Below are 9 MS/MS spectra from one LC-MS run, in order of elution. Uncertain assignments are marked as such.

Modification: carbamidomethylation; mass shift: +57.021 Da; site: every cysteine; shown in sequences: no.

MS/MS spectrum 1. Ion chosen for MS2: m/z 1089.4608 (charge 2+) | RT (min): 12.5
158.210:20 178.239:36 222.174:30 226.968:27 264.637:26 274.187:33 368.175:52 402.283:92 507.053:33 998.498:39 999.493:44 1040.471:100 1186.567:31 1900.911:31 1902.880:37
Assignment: VMHTQCHSTPDS(ph)AEDVRK (prob. 0.55)
Marked peaks: 368.175: b(3), 402.283: y(3), 998.498: y(9)-H3PO4, 999.493: y(9)-H3PO4 iso1, 1040.471: parent-H3PO4^2, 1186.567: y(11)-H3PO4

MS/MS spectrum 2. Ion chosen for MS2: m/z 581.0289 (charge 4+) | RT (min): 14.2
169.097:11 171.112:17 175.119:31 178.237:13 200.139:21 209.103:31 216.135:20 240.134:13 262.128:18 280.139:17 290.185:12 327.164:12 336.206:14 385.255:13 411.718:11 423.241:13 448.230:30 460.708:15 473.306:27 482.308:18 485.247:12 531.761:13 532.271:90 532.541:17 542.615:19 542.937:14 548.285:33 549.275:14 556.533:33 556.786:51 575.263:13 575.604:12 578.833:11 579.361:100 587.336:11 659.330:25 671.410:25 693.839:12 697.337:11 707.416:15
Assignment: HAAPAPS(ph)AKSS(ph)PSKHQPPPIR (prob. 0.45); HAAPAPSAKS(ph)S(ph)PSKHQPPPIR (prob. 0.30); HAAPAPS(ph)AKS(ph)SPSKHQPPPIR (prob. 0.10)
Marked peaks (first sequence): 175.119: y(1), 209.103: b(2), 240.134: internal AAP, 262.128: b(3)-H2O, 280.139: b(3), 290.185: y(5)^2, 385.255: y(3), 448.230: b(5), 482.308: y(4), 556.533: parent-H3PO4^4, 556.786: parent-H3PO4^4 iso1, 578.833: y(10)^2, 579.361: y(5), 697.337: y(12)-NH3^2, 707.416: y(6)

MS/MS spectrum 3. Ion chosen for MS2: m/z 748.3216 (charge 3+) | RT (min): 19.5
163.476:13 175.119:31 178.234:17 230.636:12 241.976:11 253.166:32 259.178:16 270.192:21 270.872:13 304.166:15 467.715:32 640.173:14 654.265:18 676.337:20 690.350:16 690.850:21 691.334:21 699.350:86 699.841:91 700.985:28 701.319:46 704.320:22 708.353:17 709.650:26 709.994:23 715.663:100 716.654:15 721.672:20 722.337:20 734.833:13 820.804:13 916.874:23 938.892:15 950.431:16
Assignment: LRPS(ph)TSVDEEDEESERER (prob. 0.45); LRPSTS(ph)VDEEDEESERER (prob. 0.30); LRPST(ph)SVDEEDEESERER (prob. 0.15)
Marked peaks (first sequence): 175.119: y(1), 230.636: y(3)^2, 253.166: b(2)-NH3, 270.192: b(2), 304.166: y(2), 467.715: y(7)^2, 654.265: y(10)^2, 676.337: y(5), 704.320: b(6)-H2O, 715.663: parent-H3PO4^3, 722.337: b(6)

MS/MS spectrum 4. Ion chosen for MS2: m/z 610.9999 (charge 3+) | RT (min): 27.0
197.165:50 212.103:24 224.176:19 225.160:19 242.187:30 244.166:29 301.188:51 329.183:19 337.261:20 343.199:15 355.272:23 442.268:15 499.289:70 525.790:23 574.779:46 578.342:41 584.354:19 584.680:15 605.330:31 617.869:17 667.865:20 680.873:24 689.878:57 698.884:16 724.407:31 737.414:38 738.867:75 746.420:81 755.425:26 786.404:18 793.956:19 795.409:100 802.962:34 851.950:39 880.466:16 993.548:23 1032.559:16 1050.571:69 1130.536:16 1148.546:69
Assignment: KLIGTAVPQRTS(ph)PTGPK (prob. 0.85); KLIGTAVPQRT(ph)SPTGPK (prob. 0.10)
Marked peaks (first sequence): 224.176: b(2)-H2O, 225.160: b(2)-NH3, 242.187: b(2), 244.166: y(2), 301.188: y(3), 329.183: internal GTAV, 337.261: b(3)-H2O, 343.199: internal IGTA, 355.272: b(3), 499.289: y(5), 525.790: y(10)-H3PO4^2, 574.779: y(10)^2, 578.342: parent-H3PO4^3, 605.330: parent-NH3^3, 617.869: b(12)-H3PO4^2, 689.878: y(14)-H3PO4^2, 738.867: y(14)^2, 746.420: y(15)-H3PO4^2, 786.404: y(15)-H2O^2, 793.956: b(16)-H3PO4^2, 795.409: y(15)^2, 802.962: y(16)-H3PO4^2, 851.950: y(16)^2, 1050.571: y(10)-H3PO4, 1130.536: y(10)-H2O, 1148.546: y(10)

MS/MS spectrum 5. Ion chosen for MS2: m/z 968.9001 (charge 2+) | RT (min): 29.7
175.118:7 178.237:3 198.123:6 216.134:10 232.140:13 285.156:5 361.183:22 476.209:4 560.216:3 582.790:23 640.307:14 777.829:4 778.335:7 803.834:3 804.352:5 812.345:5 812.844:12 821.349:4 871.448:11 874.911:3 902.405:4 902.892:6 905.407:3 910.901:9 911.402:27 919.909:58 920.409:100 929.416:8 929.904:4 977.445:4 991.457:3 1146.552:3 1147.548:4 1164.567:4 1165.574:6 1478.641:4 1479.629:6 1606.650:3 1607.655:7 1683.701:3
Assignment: SKS(ph)CDDGLNTFRDEGR (prob. 0.90); S(ph)KSCDDGLNTFRDEGR (prob. 0.05)
Marked peaks (first sequence): 175.118: y(1), 198.123: b(2)-H2O, 216.134: b(2), 232.140: y(2), 285.156: b(3)-H3PO4, 361.183: y(3), 476.209: y(4), 560.216: b(5)-H3PO4, 582.790: y(10)^2, 640.307: y(11)^2, 777.829: y(13)^2, 778.335: y(13)^2 iso1, 812.345: y(14)-H3PO4^2, 919.909: parent-H3PO4^2, 920.409: parent-H3PO4^2 iso1, 977.445: y(8)-NH3, 1146.552: y(10)-H2O, 1147.548: y(10)-NH3, 1164.567: y(10), 1165.574: y(10) iso1, 1478.641: b(13)-H3PO4

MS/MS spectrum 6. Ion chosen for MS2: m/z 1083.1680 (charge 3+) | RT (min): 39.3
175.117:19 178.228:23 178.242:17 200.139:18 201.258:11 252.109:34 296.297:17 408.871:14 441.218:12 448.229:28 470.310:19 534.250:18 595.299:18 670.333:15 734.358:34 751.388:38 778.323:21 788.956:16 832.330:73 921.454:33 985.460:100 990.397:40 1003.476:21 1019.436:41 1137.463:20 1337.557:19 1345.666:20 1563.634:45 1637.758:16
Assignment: AKPLS(ph)PEAQPKEEAKPEAEFPDEDEETR (prob. 0.90)
Marked peaks: 175.117: y(1), 200.139: b(2), 534.250: y(4), 734.358: b(13)-H2O^2, 778.323: y(6), 990.397: y(8), 1137.463: y(9), 1337.557: y(11), 1563.634: y(13)

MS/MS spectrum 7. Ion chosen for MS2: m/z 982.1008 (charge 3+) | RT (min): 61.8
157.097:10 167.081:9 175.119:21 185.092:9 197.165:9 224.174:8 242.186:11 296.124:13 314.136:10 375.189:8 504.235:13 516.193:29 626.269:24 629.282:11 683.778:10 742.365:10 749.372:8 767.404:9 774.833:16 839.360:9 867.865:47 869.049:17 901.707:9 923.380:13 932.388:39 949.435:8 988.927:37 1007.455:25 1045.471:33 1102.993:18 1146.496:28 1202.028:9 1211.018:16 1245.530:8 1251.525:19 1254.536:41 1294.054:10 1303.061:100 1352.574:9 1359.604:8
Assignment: KLPSESDLLEGEVT(ph)DEDEEAEMSRR (prob. 0.99)
Marked peaks: 157.097: internal PS-CO, 167.081: internal PS-H2O, 175.119: y(1), 185.092: internal PS, 224.174: b(2)-H2O, 242.186: b(2), 296.124: internal PSE-H2O, 314.136: internal PSE, 375.189: y(6)^2, 504.235: y(8)^2, 516.193: internal PSESD, 626.269: y(10)^2, 683.778: y(11)^2, 749.372: y(6), 774.833: y(13)-H3PO4^2, 839.360: y(14)-H3PO4^2, 867.865: y(15)-H3PO4^2, 901.707: y(23)^3, 932.388: y(16)-H3PO4^2, 949.435: parent-H3PO4^3, 988.927: y(17)-H3PO4^2, 1007.455: y(8), 1045.471: y(18)-H3PO4^2, 1102.993: y(19)-H3PO4^2, 1146.496: y(20)-H3PO4^2, 1211.018: y(21)-H3PO4^2, 1251.525: y(10), 1254.536: y(22)-H3PO4^2, 1303.061: y(23)-H3PO4^2, 1359.604: y(24)-H3PO4^2

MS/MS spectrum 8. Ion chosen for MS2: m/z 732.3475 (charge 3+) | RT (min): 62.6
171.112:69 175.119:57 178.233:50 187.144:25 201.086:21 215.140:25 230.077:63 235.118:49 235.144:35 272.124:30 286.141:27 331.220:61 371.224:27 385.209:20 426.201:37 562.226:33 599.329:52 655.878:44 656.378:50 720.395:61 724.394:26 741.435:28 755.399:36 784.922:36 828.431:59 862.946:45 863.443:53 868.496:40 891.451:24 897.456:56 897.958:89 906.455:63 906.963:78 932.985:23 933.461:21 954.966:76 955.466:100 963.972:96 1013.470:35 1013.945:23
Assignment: AVDSS(ph)SEEIEVEVPVVDRR (prob. 0.85); AVDS(ph)SSEEIEVEVPVVDRR (prob. 0.10)
Marked peaks (first sequence): 171.112: b(2), 175.119: y(1), 286.141: b(3), 331.220: y(2), 371.224: y(6)^2, 599.329: y(10)^2, 655.878: y(11)^2, 656.378: y(11)^2 iso1, 720.395: y(12)^2, 741.435: y(6), 784.922: y(13)^2, 828.431: y(14)^2, 862.946: y(15)-H3PO4^2, 863.443: y(15)-H3PO4^2 iso1, 906.455: y(16)-H3PO4^2, 906.963: y(16)-H3PO4^2 iso1, 963.972: y(17)-H3PO4^2

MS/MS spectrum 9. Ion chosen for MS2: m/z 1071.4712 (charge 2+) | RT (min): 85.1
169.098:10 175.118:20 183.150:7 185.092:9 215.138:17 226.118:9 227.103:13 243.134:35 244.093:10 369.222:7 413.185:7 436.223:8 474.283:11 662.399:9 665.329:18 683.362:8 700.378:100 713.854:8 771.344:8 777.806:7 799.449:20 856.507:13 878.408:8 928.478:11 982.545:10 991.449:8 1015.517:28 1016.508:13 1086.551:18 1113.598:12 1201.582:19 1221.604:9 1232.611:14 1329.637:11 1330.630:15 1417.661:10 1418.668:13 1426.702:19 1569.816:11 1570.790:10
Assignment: LEVTS(ph)DSEDASEVPEWLR (prob. 0.55); LEVT(ph)SDSEDASEVPEWLR (prob. 0.40)
Marked peaks (first sequence): 175.118: y(1), 215.138: a(2), 227.103: internal PE, 243.134: b(2), 413.185: internal PEW, 474.283: y(3), 683.362: y(5)-NH3, 700.378: y(5), 799.449: y(6), 928.478: y(7), 1015.517: y(8), 1086.551: y(9), 1201.582: y(10), 1330.630: y(11), 1417.661: y(12), 1418.668: y(12) iso1

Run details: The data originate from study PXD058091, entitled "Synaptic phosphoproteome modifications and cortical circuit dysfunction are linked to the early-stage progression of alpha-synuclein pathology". Sampled organism(s): Mus musculus. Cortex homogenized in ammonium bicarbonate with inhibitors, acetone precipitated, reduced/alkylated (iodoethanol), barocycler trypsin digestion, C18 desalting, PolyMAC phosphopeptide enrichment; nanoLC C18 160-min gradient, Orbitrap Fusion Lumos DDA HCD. Sample conditions: strain: C57; material: sensorimotor cortex homogenate; treatment: alpha-synuclein preformed fibrils; time: 3 months post-injection; extract: phosphopeptide enrichment (PolyMAC). The protein sample was treated with trypsin for digestion. Peptides were fragmented with HCD and the spectra were recorded on Orbitrap Fusion Lumos.